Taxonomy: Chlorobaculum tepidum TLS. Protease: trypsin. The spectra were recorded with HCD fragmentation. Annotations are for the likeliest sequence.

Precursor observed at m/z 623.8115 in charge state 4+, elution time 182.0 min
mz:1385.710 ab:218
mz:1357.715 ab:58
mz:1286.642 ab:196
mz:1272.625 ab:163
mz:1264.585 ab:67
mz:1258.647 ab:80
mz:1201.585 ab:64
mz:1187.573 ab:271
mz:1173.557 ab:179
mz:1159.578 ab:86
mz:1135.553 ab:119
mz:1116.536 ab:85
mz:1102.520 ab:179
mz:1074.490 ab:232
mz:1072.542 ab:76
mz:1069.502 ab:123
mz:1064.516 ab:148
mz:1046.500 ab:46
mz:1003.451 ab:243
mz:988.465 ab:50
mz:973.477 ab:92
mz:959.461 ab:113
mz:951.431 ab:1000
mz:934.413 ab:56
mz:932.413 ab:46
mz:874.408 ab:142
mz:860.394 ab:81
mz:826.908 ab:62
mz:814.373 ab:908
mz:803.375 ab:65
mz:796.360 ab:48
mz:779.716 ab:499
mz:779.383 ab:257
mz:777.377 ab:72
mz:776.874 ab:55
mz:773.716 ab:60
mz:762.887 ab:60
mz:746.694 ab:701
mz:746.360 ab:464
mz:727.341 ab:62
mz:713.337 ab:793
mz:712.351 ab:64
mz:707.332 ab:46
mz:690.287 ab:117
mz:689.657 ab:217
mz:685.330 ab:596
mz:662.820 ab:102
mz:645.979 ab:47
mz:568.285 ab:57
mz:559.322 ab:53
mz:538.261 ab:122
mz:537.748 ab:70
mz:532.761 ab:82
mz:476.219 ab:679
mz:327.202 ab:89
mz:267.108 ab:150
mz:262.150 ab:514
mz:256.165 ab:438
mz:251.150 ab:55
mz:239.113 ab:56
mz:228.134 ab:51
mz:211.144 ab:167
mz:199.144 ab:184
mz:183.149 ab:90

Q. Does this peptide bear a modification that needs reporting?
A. None.

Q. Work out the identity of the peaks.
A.
262.150: y2 +SR
538.261: y4 +FE
685.330: y5 +F
814.373: y6 +E
951.431: y7 +H
476.219: y7++
1064.516: y8 +I
532.761: y8++
1135.553: y9 +A
568.285: y9++
1264.585: y10 +E
645.979: y16+++
689.657: y17+++ +M
1069.502: y18++ +A
713.337: y18+++
746.360: y19+++ +V
779.383: y20+++ +V
256.165: b3 +GVV
796.360: y6-H2O
934.413: y7-NH3
1046.500: y8-H2O
959.461: y16-H2O++
762.887: b15-NH3++
199.144: VV internal
239.113: HE-CO internal
251.150: IH internal
267.108: HE internal
746.694: y19+++ M+1
779.716: y20+++ M+1

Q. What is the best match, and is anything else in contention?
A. GVVVAMSRDEALEAIHEFFESR
Conf.: very high
Close rivals: none

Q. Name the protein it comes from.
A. Phosphoribosylamine--glycine ligase (purD, Q8KBV8), residues 156 to 177.

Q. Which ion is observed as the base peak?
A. m/z 951.431 is due to y7, that is, the last 7 residues (HEFFESR), charge 1+.

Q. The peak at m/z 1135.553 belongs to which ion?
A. The ion y9 accounts for m/z 1135.553: the last 9 residues (AIHEFFESR), charge 1+.

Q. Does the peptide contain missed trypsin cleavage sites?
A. The number of missed sites is 1: after R8.